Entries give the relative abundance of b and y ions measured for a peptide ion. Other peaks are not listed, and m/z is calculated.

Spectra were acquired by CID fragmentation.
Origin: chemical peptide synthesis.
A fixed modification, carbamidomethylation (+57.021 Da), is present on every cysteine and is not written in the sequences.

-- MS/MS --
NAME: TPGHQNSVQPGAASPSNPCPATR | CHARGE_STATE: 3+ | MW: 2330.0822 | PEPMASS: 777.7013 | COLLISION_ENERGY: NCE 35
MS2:
691.828(999) (y14^2); 999.468(859) (y9); 949.449(669) (b9); 500.237(509) (y9^2)
701.340(430) (y6); 666.818(380) (b14^2); 623.302(360) (b13^2); 1086.500(340) (y10)
587.784(300) (b12^2); 755.857(300) (y15^2); 815.383(300) (y7); 614.791(280) (y12^2)
543.753(240) (y10^2); 444.257(200) (y4); 944.424(190) (b19^2); 864.408(160) (b18^2)
1157.537(160) (y11); 1078.993(140) (b22^2); 821.390(130) (b8); 1332.629(130) (b14)
579.272(80) (y11^2); 722.322(80) (b7); 475.228(70) (b9^2); 1028.469(70) (b21^2)
1245.597(70) (b13); 1382.648(70) (y14); 604.287(60) (y5); 715.345(60) (b15^2)
758.861(60) (b16^2); 351.174(50) (y6^2); 902.415(50) (y8); 521.247(40) (b5)
552.265(40) (b11^2); 643.301(40) (y13^2); 848.907(40) (y17^2); 1103.523(40) (b11)
1174.560(40) (b12); 361.664(30) (b7^2); 523.754(30) (b10^2); 635.290(30) (b6)
905.929(30) (y18^2); 969.958(30) (y19^2); 1066.998(30) (y21^2); 1228.574(30) (y12)
276.167(20) (y2); 347.204(20) (y3); 393.188(20) (b4); 411.199(20) (b8^2)
451.711(20) (y8^2); 992.950(20) (b20^2); 1285.595(20) (y13); 318.148(10) (b6^2)
805.391(10) (y16^2); 1046.501(10) (b10)

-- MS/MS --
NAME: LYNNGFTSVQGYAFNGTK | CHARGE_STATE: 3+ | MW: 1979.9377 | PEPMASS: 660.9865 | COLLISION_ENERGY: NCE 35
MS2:
709.330(999) (b6); 857.415(949) (y8); 637.330(749) (y6); 897.410(600) (b8)
566.293(500) (y5); 277.155(400) (b2); 493.241(400) (y9^2); 985.474(400) (y9)
562.262(350) (b5); 800.394(350) (y7); 852.902(350) (y16^2); 636.815(300) (y12^2)
710.349(300) (y13^2); 810.378(300) (b7); 996.479(300) (b9); 505.241(200) (b4)
738.859(200) (y14^2); 1181.559(200) (b11); 391.198(150) (b3); 419.225(100) (y4)
429.211(100) (y8^2); 586.291(100) (y11^2); 795.881(100) (y15^2); 934.434(100) (y17^2)
1124.537(100) (b10); 542.775(50) (y10^2)

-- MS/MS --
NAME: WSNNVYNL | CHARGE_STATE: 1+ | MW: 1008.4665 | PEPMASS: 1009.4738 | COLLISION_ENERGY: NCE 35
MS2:
601.273(999) (b5); 764.336(759) (b6); 878.379(729) (b7); 736.362(180) (y6)
502.204(100) (b4); 622.320(50) (y5); 823.394(50) (y7); 409.208(30) (y3)
388.162(20) (b3); 508.277(20) (y4)